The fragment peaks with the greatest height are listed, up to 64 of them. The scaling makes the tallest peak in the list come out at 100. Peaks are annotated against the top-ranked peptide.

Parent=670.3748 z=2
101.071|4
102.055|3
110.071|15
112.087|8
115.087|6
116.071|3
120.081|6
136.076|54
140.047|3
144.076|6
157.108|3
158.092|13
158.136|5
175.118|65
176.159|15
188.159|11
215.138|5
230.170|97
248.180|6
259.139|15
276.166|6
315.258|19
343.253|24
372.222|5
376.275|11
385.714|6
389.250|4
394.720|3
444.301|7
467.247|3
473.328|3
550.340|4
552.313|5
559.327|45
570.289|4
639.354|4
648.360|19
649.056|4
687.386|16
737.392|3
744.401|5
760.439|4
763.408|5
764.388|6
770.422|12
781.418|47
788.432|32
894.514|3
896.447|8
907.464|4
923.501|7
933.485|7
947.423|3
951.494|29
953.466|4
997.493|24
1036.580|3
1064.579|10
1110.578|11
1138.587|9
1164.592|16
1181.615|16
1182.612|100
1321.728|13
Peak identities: 101.07 -> imm Q, 112.09 -> imm R-NH3, 136.08 -> imm Y, 157.11 -> y(1)-H2O, 158.09 -> y(1)-NH3, 175.12 -> y(1), 215.14 -> int(LT), 230.17 -> tag ion, 259.14 -> y(2)-NH3, 276.17 -> y(2), 315.26 -> a(1), 343.25 -> b(1), 372.22 -> y(3)-NH3, 389.25 -> y(3), 444.30 -> b(2), 552.31 -> y(4), 559.33 -> b(3), 687.39 -> b(4), 760.44 -> a(5), 763.41 -> y(6)-H2O, 764.39 -> y(6)-NH3, 770.42 -> b(5)-H2O, 781.42 -> y(6), 788.43 -> b(5), 896.45 -> y(7), 923.50 -> a(6), 933.49 -> b(6)-H2O, 951.49 -> b(6), 997.49 -> y(8), 1036.58 -> a(7), 1064.58 -> b(7)
Peptide matches:
- (tmt)-LTDQTYLTR | secure
PTMs: a TMT 6/10/11-plex tag on the N-terminus; Chemical formula: C56[13C]4H99N14[15N]O19; Theoretical neutral mass: 1338.7346 Da; Error: +0.3 ppm; Share of listed intensity explained: 64%; Bonds covered: 8 of 8; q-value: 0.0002; Protein: Septin-type G domain-containing protein (NEMVEDRAFT_v1g240575, A7RTI7)

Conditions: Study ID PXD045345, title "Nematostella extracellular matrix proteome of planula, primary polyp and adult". Species of origin: Nematostella vectensis. Sample details: material: decellularized mesoglea (extracellular matrix). The sample was digested using trypsin. Instrument for these spectra: Q Exactive.